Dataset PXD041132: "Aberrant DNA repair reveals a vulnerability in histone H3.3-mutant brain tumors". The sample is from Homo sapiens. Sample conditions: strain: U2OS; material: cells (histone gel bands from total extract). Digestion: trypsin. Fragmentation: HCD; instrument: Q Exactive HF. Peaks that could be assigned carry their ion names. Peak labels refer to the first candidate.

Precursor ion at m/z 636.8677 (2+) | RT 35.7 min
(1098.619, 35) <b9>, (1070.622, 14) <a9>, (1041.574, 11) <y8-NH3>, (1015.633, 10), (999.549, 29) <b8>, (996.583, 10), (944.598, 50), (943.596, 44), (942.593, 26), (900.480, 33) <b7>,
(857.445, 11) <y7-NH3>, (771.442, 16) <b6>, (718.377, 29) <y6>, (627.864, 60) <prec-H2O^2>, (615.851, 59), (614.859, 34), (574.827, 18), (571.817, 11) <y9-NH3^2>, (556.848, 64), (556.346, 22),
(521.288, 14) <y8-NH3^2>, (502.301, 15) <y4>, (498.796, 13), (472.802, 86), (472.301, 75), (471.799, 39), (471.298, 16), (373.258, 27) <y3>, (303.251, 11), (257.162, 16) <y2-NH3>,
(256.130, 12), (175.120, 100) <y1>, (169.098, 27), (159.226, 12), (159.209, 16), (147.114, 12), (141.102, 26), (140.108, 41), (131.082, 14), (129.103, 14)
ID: LTK[+56.0262]RSEEVVR
ID confidence: 90%
Calculated mass: 1271.7197 Da | Error: +0.9 ppm | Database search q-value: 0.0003 | Organism: Homo sapiens | Precursor neutral mass: 1271.721 Da | Order not fixed by the main ion series: L1-R4, S5-E6